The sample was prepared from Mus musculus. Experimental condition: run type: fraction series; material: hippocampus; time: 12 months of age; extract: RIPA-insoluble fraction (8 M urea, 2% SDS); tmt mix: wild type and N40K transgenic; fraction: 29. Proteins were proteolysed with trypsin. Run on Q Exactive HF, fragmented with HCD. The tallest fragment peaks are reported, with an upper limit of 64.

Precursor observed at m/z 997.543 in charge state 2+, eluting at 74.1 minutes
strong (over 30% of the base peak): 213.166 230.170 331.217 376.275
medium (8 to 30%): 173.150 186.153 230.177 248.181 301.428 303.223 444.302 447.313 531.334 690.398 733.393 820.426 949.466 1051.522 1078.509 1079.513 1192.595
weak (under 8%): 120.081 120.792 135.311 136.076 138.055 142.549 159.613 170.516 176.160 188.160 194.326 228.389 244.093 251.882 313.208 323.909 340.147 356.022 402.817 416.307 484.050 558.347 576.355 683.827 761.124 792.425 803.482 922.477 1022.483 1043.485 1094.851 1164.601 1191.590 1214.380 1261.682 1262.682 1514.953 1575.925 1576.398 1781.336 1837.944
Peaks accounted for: intact tag = 230.170; b1 = 331.217; y1 = 376.275; b5 = 733.393; y2 = 447.313; b2 = 444.302; a1 = 303.223; b8 = 1078.509; y4 = 690.398; b7 = 949.466; b3 = 531.334; b6 = 820.426; y5 = 803.482; y3 = 576.355; b9 = 1191.590; a2 = 416.307; y9 13C = 1262.682; y9 = 1261.682; y3-H2O = 558.347; a6 = 792.425
Potential peptides: {"[+229.1629]-TLSSDSEELLNEAK[+229.1629]": "99%"}
Theoretical neutral mass: 1993.0621 Da; Matched intensity: 55%; Source protein: Laminin subunit alpha-3 (Lama3, Q61789); Location: 2215-2228; Order taken from the database: S4-D5